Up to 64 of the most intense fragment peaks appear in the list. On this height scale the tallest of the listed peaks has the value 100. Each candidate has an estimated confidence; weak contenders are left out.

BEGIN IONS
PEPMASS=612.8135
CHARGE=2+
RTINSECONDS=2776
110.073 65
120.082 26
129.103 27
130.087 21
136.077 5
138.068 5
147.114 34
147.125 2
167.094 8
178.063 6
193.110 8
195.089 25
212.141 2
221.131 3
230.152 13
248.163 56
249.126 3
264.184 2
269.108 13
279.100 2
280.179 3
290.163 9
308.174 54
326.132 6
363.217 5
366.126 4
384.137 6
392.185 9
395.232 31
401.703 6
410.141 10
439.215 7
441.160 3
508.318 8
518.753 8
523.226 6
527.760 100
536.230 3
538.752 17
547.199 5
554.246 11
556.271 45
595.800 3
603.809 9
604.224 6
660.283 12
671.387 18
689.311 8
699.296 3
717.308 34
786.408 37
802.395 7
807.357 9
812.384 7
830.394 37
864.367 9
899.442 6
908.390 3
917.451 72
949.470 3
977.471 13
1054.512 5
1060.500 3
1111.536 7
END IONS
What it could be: {"LGHMDYLFTK": "99%"}
Elemental formula: C57H85N13O15S; Protein match: Uroplakin-1a (UPK1A, O00322); Observed mass: 1223.612 Da
Fragment matches: 110.073 imm. H, 120.082 imm. F, 129.103 y(1)-H2O, 130.087 y(1)-NH3, 136.077 imm. Y, 147.114 y(1), 167.094 internal-GH-CO, 195.089 internal-GH, 221.131 internal-FT-CO, 230.152 y(2)-H2O, 248.163 y(2), 249.126 internal-FT, 269.108 internal-HM, 279.100 internal-DY, 280.179 a(3), 290.163 b(3)-H2O, 308.174 b(3), 326.132 internal-GHM, 384.137 internal-HMD, 392.185 internal-DYL, 395.232 y(3), 410.141 internal-MDY, 439.215 b(4), 441.160 internal-GHMD, 508.318 y(4), 518.753 y(8)-H2O^2, 523.226 internal-MDYL, 527.760 y(8)^2, 536.230 b(5)-H2O, 547.199 internal-HMDY, 554.246 b(5), 556.271 y(9)^2, 603.809 p-H2O^2, 671.387 y(5), 689.311 a(6), 699.296 b(6)-H2O, 717.308 b(6), 786.408 y(6), 802.395 a(7), 812.384 b(7)-H2O, 830.394 b(7), 899.442 y(7)-H2O, 917.451 y(7), 949.470 a(8), 977.471 b(8), 1054.512 y(8), 1060.500 b(9)-H2O, 1111.536 y(9)

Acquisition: The sample under study is from Homo sapiens. Proteolysis was carried out with trypsin. Acquired with HCD fragmentation.